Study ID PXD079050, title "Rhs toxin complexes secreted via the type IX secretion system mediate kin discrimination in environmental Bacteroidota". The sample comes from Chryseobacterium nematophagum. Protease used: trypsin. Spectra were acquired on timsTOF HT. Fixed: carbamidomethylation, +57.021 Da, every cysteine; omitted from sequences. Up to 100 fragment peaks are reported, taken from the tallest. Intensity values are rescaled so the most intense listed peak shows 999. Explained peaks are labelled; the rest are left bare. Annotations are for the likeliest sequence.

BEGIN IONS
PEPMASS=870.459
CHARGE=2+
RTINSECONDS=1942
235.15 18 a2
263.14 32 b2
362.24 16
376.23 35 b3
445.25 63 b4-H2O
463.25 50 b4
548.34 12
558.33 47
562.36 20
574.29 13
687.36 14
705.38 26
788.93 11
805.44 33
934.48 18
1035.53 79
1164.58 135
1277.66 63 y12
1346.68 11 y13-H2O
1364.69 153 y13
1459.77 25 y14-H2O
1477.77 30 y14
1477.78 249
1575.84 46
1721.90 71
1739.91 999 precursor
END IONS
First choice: VYISSDGTSERLVASR - 0.60 or something unlisted - 0.40